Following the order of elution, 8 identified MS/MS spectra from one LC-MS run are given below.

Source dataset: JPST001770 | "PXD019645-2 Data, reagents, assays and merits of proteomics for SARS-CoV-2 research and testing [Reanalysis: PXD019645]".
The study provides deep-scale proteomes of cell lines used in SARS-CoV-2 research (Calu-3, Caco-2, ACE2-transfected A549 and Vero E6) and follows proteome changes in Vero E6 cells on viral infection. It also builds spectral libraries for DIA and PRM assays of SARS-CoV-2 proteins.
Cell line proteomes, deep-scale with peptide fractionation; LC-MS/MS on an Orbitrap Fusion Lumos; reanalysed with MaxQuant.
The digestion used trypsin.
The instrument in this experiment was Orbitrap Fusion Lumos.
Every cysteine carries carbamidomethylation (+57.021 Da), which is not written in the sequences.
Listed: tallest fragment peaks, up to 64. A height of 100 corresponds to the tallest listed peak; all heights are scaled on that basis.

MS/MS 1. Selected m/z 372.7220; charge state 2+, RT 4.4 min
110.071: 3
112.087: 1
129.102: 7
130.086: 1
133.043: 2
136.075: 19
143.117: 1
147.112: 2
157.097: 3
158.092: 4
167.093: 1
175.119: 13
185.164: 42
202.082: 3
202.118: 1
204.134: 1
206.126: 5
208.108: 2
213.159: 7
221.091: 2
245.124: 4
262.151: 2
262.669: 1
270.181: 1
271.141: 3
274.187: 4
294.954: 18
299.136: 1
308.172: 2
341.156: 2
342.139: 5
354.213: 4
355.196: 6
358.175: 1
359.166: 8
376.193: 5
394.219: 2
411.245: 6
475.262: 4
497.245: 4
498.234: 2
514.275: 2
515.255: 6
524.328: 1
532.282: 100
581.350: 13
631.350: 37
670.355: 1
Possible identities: {"IVGVNSR": "very strong"}
Calculated mass: 743.4290 Da; Backbone bonds with an ion: 6 of 6; Precursor neutral mass: 743.429 Da
Fragment matches:
110.071: 3 "n/a"
112.087: 1 "imm R-NH3"
129.102: 7 "internal-VG-CO"
130.086: 1 "n/a"
133.043: 2 "n/a"
136.075: 19 "n/a"
143.117: 1 "n/a"
147.112: 2 "n/a"
157.097: 3 "internal-VG"
158.092: 4 "y1-NH3"
167.093: 1 "n/a"
175.119: 13 "y1"
185.164: 42 "a2"
202.082: 3 "internal-NS"
202.118: 1 "n/a"
204.134: 1 "n/a"
206.126: 5 "n/a"
208.108: 2 "n/a"
213.159: 7 "b2"
221.091: 2 "n/a"
245.124: 4 "y2-NH3"
262.151: 2 "y2"
262.669: 1 "n/a"
270.181: 1 "b3"
271.141: 3 "internal-GVN"
274.187: 4 "n/a"
294.954: 18 "n/a"
299.136: 1 "n/a"
308.172: 2 "n/a"
341.156: 2 "n/a"
342.139: 5 "n/a"
354.213: 4 "n/a"
355.196: 6 "n/a"
358.175: 1 "n/a"
359.166: 8 "y3-NH3"
376.193: 5 "y3"
394.219: 2 "n/a"
411.245: 6 "n/a"
475.262: 4 "y4"
497.245: 4 "n/a"
498.234: 2 "n/a"
514.275: 2 "y5-H2O"
515.255: 6 "y5-NH3"
524.328: 1 "n/a"
532.282: 100 "y5"
581.350: 13 "n/a"
631.350: 37 "y6"
670.355: 1 "n/a"

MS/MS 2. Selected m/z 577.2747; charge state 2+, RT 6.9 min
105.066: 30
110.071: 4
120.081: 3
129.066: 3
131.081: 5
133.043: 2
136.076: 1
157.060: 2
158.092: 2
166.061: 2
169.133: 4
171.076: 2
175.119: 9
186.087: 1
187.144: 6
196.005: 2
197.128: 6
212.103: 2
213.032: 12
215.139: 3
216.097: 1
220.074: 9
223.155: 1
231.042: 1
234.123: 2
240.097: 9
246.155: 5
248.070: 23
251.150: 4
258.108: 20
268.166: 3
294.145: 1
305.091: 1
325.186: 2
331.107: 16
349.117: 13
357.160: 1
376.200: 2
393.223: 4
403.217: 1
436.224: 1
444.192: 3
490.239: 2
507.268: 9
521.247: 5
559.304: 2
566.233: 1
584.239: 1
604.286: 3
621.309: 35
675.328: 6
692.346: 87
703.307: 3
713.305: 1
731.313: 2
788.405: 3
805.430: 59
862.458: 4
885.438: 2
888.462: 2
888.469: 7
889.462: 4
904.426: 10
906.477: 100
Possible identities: {"SCTLANNFAR": "very strong"}
Calculated mass: 1152.5346 Da; Backbone bonds with an ion: 8 of 9; Precursor neutral mass: 1152.535 Da
Fragment matches:
105.066: 30 "n/a"
110.071: 4 "n/a"
120.081: 3 "imm F"
129.066: 3 "n/a"
131.081: 5 "n/a"
133.043: 2 "imm C(cam)"
136.076: 1 "n/a"
157.060: 2 "n/a"
158.092: 2 "y1-NH3"
166.061: 2 "n/a"
169.133: 4 "n/a"
171.076: 2 "n/a"
175.119: 9 "y1"
186.087: 1 "internal-AN"
187.144: 6 "internal-TL-CO"
196.005: 2 "n/a"
197.128: 6 "internal-TL-H2O"
212.103: 2 "n/a"
213.032: 12 "n/a"
215.139: 3 "internal-TL"
216.097: 1 "n/a"
220.074: 9 "a2"
223.155: 1 "n/a"
231.042: 1 "n/a"
234.123: 2 "n/a"
240.097: 9 "n/a"
246.155: 5 "y2"
248.070: 23 "b2"
251.150: 4 "n/a"
258.108: 20 "n/a"
268.166: 3 "n/a"
294.145: 1 "n/a"
305.091: 1 "n/a"
325.186: 2 "n/a"
331.107: 16 "b3-H2O"
349.117: 13 "b3"
357.160: 1 "n/a"
376.200: 2 "y3-NH3"
393.223: 4 "y3"
403.217: 1 "y7^2"
436.224: 1 "n/a"
444.192: 3 "b4-H2O"
490.239: 2 "y4-NH3"
507.268: 9 "y4"
521.247: 5 "n/a"
559.304: 2 "n/a"
566.233: 1 "n/a"
584.239: 1 "n/a"
604.286: 3 "y5-NH3"
621.309: 35 "y5"
675.328: 6 "n/a"
692.346: 87 "y6"
703.307: 3 "n/a"
713.305: 1 "n/a"
731.313: 2 "n/a"
788.405: 3 "y7-NH3"
805.430: 59 "y7"
862.458: 4 "n/a"
885.438: 2 "n/a"
888.462: 2 "n/a"
888.469: 7 "y8-H2O"
889.462: 4 "n/a"
904.426: 10 "n/a"
906.477: 100 "y8"

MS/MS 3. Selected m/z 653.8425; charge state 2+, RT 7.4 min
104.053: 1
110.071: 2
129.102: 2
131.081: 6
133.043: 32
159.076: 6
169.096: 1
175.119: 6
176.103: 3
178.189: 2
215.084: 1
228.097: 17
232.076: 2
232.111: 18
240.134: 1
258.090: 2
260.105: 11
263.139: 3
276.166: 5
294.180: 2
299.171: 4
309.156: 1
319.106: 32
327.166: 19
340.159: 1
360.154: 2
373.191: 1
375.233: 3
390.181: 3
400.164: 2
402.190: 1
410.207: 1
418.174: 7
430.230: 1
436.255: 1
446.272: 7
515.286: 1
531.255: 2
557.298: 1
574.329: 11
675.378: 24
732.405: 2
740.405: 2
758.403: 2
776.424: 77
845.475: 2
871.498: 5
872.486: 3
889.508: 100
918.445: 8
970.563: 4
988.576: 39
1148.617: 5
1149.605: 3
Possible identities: {"SACVLTTQAVTR": "very strong"}
Calculated mass: 1305.6711 Da; Backbone bonds with an ion: 10 of 11; Precursor neutral mass: 1305.670 Da
Fragment matches:
104.053: 1 "n/a"
110.071: 2 "n/a"
129.102: 2 "n/a"
131.081: 6 "a2"
133.043: 32 "imm C(cam)"
159.076: 6 "b2"
169.096: 1 "n/a"
175.119: 6 "y1"
176.103: 3 "n/a"
178.189: 2 "n/a"
215.084: 1 "n/a"
228.097: 17 "n/a"
232.076: 2 "internal-AC"
232.111: 18 "internal-CV-CO"
240.134: 1 "n/a"
258.090: 2 "n/a"
260.105: 11 "internal-CV"
263.139: 3 "n/a"
276.166: 5 "y2"
294.180: 2 "n/a"
299.171: 4 "internal-QAV"
309.156: 1 "n/a"
319.106: 32 "b3"
327.166: 19 "n/a"
340.159: 1 "n/a"
360.154: 2 "n/a"
373.191: 1 "internal-CVL"
375.233: 3 "y3"
390.181: 3 "a4"
400.164: 2 "b4-H2O"
402.190: 1 "n/a"
410.207: 1 "n/a"
418.174: 7 "b4"
430.230: 1 "n/a"
436.255: 1 "y8-H2O^2"
446.272: 7 "y4"
515.286: 1 "n/a"
531.255: 2 "b5"
557.298: 1 "y5-NH3"
574.329: 11 "y5"
675.378: 24 "y6"
732.405: 2 "n/a"
740.405: 2 "n/a"
758.403: 2 "n/a"
776.424: 77 "y7"
845.475: 2 "n/a"
871.498: 5 "y8-H2O"
872.486: 3 "y8-NH3"
889.508: 100 "y8"
918.445: 8 "n/a"
970.563: 4 "y9-H2O"
988.576: 39 "y9"
1148.617: 5 "n/a"
1149.605: 3 "n/a"

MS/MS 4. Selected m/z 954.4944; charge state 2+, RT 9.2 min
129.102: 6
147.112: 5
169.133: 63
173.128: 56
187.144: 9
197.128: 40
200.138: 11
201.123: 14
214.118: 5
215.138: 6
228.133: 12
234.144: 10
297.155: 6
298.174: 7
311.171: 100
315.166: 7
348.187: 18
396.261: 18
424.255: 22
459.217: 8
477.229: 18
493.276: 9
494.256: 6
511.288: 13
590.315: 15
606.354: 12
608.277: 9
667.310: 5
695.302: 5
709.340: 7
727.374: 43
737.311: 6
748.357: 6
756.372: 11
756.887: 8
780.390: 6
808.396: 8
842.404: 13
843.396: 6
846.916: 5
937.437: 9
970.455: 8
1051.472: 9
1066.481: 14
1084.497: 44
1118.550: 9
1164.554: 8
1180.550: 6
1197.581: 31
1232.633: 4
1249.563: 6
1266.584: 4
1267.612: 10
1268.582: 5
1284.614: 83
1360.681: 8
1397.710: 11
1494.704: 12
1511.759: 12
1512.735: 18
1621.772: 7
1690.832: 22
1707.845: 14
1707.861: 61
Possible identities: {"TVPVNLSLNQDHLENSK": "very strong"}
Calculated mass: 1906.9749 Da; Backbone bonds with an ion: 15 of 16; Precursor neutral mass: 1906.974 Da
Fragment matches:
129.102: 6 "y1-H2O"
147.112: 5 "y1"
169.133: 63 "internal-VP-CO"
173.128: 56 "a2"
187.144: 9 "n/a"
197.128: 40 "internal-VP"
200.138: 11 "internal-NL-CO"
201.123: 14 "b2"
214.118: 5 "internal-VN"
215.138: 6 "n/a"
228.133: 12 "internal-NL"
234.144: 10 "y2"
297.155: 6 "internal-NLS-H2O"
298.174: 7 "b3"
311.171: 100 "internal-PVN"
315.166: 7 "internal-NLS"
348.187: 18 "y3"
396.261: 18 "n/a"
424.255: 22 "internal-PVNL"
459.217: 8 "y4-H2O"
477.229: 18 "y4"
493.276: 9 "b5-H2O"
494.256: 6 "b5-NH3"
511.288: 13 "b5"
590.315: 15 "y5"
606.354: 12 "b6-H2O"
608.277: 9 "n/a"
667.310: 5 "n/a"
695.302: 5 "n/a"
709.340: 7 "n/a"
727.374: 43 "y6"
737.311: 6 "n/a"
748.357: 6 "n/a"
756.372: 11 "y13^2"
756.887: 8 "n/a"
780.390: 6 "n/a"
808.396: 8 "n/a"
842.404: 13 "y7"
843.396: 6 "n/a"
846.916: 5 "n/a"
937.437: 9 "n/a"
970.455: 8 "y8"
1051.472: 9 "n/a"
1066.481: 14 "y9-H2O"
1084.497: 44 "y9"
1118.550: 9 "n/a"
1164.554: 8 "n/a"
1180.550: 6 "y10-NH3"
1197.581: 31 "y10"
1232.633: 4 "n/a"
1249.563: 6 "n/a"
1266.584: 4 "n/a"
1267.612: 10 "n/a"
1268.582: 5 "n/a"
1284.614: 83 "y11"
1360.681: 8 "n/a"
1397.710: 11 "y12"
1494.704: 12 "y13-NH3"
1511.759: 12 "n/a"
1512.735: 18 "n/a"
1621.772: 7 "n/a"
1690.832: 22 "y15-NH3"
1707.845: 14 "n/a"
1707.861: 61 "y15"

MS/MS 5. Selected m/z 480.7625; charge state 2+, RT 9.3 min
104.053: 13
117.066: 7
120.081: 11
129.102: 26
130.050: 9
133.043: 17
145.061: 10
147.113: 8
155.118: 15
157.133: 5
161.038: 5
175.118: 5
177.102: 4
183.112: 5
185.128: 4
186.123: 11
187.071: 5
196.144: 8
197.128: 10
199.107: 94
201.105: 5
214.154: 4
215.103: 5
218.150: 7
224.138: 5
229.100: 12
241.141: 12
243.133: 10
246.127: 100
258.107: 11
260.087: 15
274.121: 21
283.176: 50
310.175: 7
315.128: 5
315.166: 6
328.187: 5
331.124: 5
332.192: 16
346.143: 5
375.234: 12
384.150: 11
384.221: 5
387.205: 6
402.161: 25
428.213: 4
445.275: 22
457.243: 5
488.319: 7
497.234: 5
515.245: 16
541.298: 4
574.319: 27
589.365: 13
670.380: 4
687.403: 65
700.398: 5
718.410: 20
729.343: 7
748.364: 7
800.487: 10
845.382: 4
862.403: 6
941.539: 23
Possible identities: {"CLLELNAK": "very strong"}
Calculated mass: 959.5110 Da; Backbone bonds with an ion: 7 of 7; Precursor neutral mass: 959.510 Da
Fragment matches:
104.053: 13 "n/a"
117.066: 7 "n/a"
120.081: 11 "n/a"
129.102: 26 "y1-H2O"
130.050: 9 "n/a"
133.043: 17 "a1"
145.061: 10 "n/a"
147.113: 8 "y1"
155.118: 15 "n/a"
157.133: 5 "n/a"
161.038: 5 "n/a"
175.118: 5 "n/a"
177.102: 4 "n/a"
183.112: 5 "n/a"
185.128: 4 "n/a"
186.123: 11 "n/a"
187.071: 5 "n/a"
196.144: 8 "n/a"
197.128: 10 "n/a"
199.107: 94 "n/a"
201.105: 5 "n/a"
214.154: 4 "n/a"
215.103: 5 "n/a"
218.150: 7 "y2"
224.138: 5 "n/a"
229.100: 12 "n/a"
241.141: 12 "n/a"
243.133: 10 "n/a"
246.127: 100 "a2"
258.107: 11 "n/a"
260.087: 15 "n/a"
274.121: 21 "b2"
283.176: 50 "n/a"
310.175: 7 "n/a"
315.128: 5 "n/a"
315.166: 6 "y3-NH3"
328.187: 5 "n/a"
331.124: 5 "n/a"
332.192: 16 "y3"
346.143: 5 "n/a"
375.234: 12 "n/a"
384.150: 11 "n/a"
384.221: 5 "n/a"
387.205: 6 "b3"
402.161: 25 "n/a"
428.213: 4 "internal-ELNA"
445.275: 22 "y4"
457.243: 5 "n/a"
488.319: 7 "n/a"
497.234: 5 "n/a"
515.245: 16 "n/a"
541.298: 4 "n/a"
574.319: 27 "y5"
589.365: 13 "n/a"
670.380: 4 "y6-NH3"
687.403: 65 "y6"
700.398: 5 "n/a"
718.410: 20 "n/a"
729.343: 7 "n/a"
748.364: 7 "n/a"
800.487: 10 "y7"
845.382: 4 "n/a"
862.403: 6 "n/a"
941.539: 23 "n/a"

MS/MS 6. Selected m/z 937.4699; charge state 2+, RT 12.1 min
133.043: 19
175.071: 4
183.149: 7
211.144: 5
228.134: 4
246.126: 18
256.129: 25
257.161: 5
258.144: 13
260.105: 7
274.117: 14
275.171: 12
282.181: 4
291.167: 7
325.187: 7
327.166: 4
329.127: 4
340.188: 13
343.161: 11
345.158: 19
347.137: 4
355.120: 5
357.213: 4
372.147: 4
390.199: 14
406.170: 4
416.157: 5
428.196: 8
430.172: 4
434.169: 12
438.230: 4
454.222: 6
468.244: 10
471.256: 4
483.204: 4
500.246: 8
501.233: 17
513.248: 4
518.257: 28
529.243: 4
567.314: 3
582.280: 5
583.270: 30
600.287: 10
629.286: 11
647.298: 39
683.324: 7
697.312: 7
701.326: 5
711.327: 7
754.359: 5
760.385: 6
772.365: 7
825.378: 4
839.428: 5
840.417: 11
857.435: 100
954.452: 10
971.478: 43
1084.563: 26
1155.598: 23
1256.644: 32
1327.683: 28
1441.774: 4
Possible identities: {"SSVCLATALNPIEQDQK": "very strong"}
Calculated mass: 1872.9251 Da; Backbone bonds with an ion: 13 of 16; Precursor neutral mass: 1872.925 Da
Fragment matches:
133.043: 19 "imm C(cam)"
175.071: 4 "b2"
183.149: 7 "internal-PI-CO"
211.144: 5 "internal-PI"
228.134: 4 "internal-LN"
246.126: 18 "n/a"
256.129: 25 "b3-H2O"
257.161: 5 "y2-H2O"
258.144: 13 "y2-NH3"
260.105: 7 "internal-VC"
274.117: 14 "n/a"
275.171: 12 "y2"
282.181: 4 "n/a"
291.167: 7 "n/a"
325.187: 7 "internal-LNP"
327.166: 4 "n/a"
329.127: 4 "internal-SVC-H2O"
340.188: 13 "internal-PIE"
343.161: 11 "n/a"
345.158: 19 "internal-CLA"
347.137: 4 "internal-SVC"
355.120: 5 "n/a"
357.213: 4 "internal-LATA"
372.147: 4 "n/a"
390.199: 14 "y3"
406.170: 4 "n/a"
416.157: 5 "b4-H2O"
428.196: 8 "n/a"
430.172: 4 "n/a"
434.169: 12 "b4"
438.230: 4 "n/a"
454.222: 6 "n/a"
468.244: 10 "internal-PIEQ"
471.256: 4 "n/a"
483.204: 4 "n/a"
500.246: 8 "y4-H2O"
501.233: 17 "y4-NH3"
513.248: 4 "n/a"
518.257: 28 "y4"
529.243: 4 "b5-H2O"
567.314: 3 "n/a"
582.280: 5 "n/a"
583.270: 30 "internal-PIEQD"
600.287: 10 "n/a"
629.286: 11 "y5-H2O"
647.298: 39 "y5"
683.324: 7 "n/a"
697.312: 7 "n/a"
701.326: 5 "b7-H2O"
711.327: 7 "internal-PIEQDQ"
754.359: 5 "n/a"
760.385: 6 "y6"
772.365: 7 "b8-H2O"
825.378: 4 "n/a"
839.428: 5 "y7-H2O"
840.417: 11 "y7-NH3"
857.435: 100 "y7"
954.452: 10 "y8-NH3"
971.478: 43 "y8"
1084.563: 26 "y9"
1155.598: 23 "y10"
1256.644: 32 "y11"
1327.683: 28 "y12"
1441.774: 4 "n/a"

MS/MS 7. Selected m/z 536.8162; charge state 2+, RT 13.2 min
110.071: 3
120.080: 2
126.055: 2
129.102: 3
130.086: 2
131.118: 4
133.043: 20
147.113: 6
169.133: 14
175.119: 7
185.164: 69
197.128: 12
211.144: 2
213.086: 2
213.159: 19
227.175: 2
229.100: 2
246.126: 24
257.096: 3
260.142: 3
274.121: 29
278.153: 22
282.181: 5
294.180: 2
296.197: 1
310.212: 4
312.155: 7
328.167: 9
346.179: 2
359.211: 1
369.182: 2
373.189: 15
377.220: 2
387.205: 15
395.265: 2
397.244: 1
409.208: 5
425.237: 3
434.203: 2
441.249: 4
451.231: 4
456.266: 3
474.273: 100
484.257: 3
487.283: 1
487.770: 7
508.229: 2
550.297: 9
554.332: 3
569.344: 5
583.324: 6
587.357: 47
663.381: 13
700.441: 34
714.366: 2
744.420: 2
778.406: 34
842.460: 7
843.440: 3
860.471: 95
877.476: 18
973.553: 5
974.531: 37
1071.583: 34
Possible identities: {"VLCILPVMK": "very strong"}
Calculated mass: 1071.6184 Da; Backbone bonds with an ion: 8 of 8; Precursor neutral mass: 1071.618 Da
Fragment matches:
110.071: 3 "n/a"
120.080: 2 "n/a"
126.055: 2 "n/a"
129.102: 3 "y1-H2O"
130.086: 2 "y1-NH3"
131.118: 4 "n/a"
133.043: 20 "imm C(cam)"
147.113: 6 "y1"
169.133: 14 "internal-PV-CO"
175.119: 7 "n/a"
185.164: 69 "a2"
197.128: 12 "internal-PV"
211.144: 2 "internal-LP"
213.086: 2 "n/a"
213.159: 19 "b2"
227.175: 2 "internal-IL"
229.100: 2 "n/a"
246.126: 24 "internal-LC-CO"
257.096: 3 "n/a"
260.142: 3 "y2-H2O"
274.121: 29 "internal-LC"
278.153: 22 "y2"
282.181: 5 "n/a"
294.180: 2 "y5^2"
296.197: 1 "n/a"
310.212: 4 "internal-LPV"
312.155: 7 "n/a"
328.167: 9 "internal-PVM"
346.179: 2 "n/a"
359.211: 1 "y3-H2O"
369.182: 2 "n/a"
373.189: 15 "b3"
377.220: 2 "y3"
387.205: 15 "internal-LCI"
395.265: 2 "n/a"
397.244: 1 "n/a"
409.208: 5 "n/a"
425.237: 3 "n/a"
434.203: 2 "n/a"
441.249: 4 "internal-LPVM"
451.231: 4 "n/a"
456.266: 3 "y4-H2O"
474.273: 100 "y4"
484.257: 3 "internal-CILP"
487.283: 1 "y8^2"
487.770: 7 "n/a"
508.229: 2 "n/a"
550.297: 9 "n/a"
554.332: 3 "n/a"
569.344: 5 "n/a"
583.324: 6 "n/a"
587.357: 47 "y5"
663.381: 13 "n/a"
700.441: 34 "y6"
714.366: 2 "n/a"
744.420: 2 "n/a"
778.406: 34 "n/a"
842.460: 7 "n/a"
843.440: 3 "y7-NH3"
860.471: 95 "y7"
877.476: 18 "n/a"
973.553: 5 "y8"
974.531: 37 "n/a"
1071.583: 34 "n/a"

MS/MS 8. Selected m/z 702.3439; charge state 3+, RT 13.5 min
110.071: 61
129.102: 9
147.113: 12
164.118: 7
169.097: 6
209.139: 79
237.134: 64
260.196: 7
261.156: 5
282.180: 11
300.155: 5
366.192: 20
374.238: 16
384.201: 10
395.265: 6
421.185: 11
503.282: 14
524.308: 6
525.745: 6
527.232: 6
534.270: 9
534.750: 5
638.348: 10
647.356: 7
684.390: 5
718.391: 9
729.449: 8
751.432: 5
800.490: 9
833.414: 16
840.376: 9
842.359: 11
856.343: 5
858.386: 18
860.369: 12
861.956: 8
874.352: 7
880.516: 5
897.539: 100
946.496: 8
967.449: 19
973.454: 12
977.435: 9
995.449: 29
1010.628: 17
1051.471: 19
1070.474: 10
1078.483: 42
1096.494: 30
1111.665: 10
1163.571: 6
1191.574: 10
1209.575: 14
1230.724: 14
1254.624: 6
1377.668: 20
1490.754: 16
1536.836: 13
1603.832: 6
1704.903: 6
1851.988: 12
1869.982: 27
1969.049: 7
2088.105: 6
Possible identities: {"DANDKNESLTALDALICNK": "strong"}
Calculated mass: 2104.0106 Da; Backbone bonds with an ion: 9 of 18; Precursor neutral mass: 2104.010 Da
Fragment matches:
110.071: 61 "n/a"
129.102: 9 "y1-H2O"
147.113: 12 "y1"
164.118: 7 "n/a"
169.097: 6 "n/a"
209.139: 79 "n/a"
237.134: 64 "n/a"
260.196: 7 "n/a"
261.156: 5 "y2"
282.180: 11 "n/a"
300.155: 5 "n/a"
366.192: 20 "n/a"
374.238: 16 "n/a"
384.201: 10 "n/a"
395.265: 6 "n/a"
421.185: 11 "y3"
503.282: 14 "n/a"
524.308: 6 "n/a"
525.745: 6 "n/a"
527.232: 6 "n/a"
534.270: 9 "y4"
534.750: 5 "n/a"
638.348: 10 "n/a"
647.356: 7 "y5"
684.390: 5 "n/a"
718.391: 9 "y6"
729.449: 8 "n/a"
751.432: 5 "n/a"
800.490: 9 "n/a"
833.414: 16 "y7"
840.376: 9 "n/a"
842.359: 11 "n/a"
856.343: 5 "b8-H2O"
858.386: 18 "n/a"
860.369: 12 "n/a"
861.956: 8 "n/a"
874.352: 7 "b8"
880.516: 5 "n/a"
897.539: 100 "n/a"
946.496: 8 "y8"
967.449: 19 "n/a"
973.454: 12 "n/a"
977.435: 9 "n/a"
995.449: 29 "n/a"
1010.628: 17 "n/a"
1051.471: 19 "n/a"
1070.474: 10 "b10-H2O"
1078.483: 42 "n/a"
1096.494: 30 "n/a"
1111.665: 10 "n/a"
1163.571: 6 "n/a"
1191.574: 10 "n/a"
1209.575: 14 "n/a"
1230.724: 14 "n/a"
1254.624: 6 "n/a"
1377.668: 20 "n/a"
1490.754: 16 "n/a"
1536.836: 13 "n/a"
1603.832: 6 "n/a"
1704.903: 6 "n/a"
1851.988: 12 "n/a"
1869.982: 27 "n/a"
1969.049: 7 "n/a"
2088.105: 6 "n/a"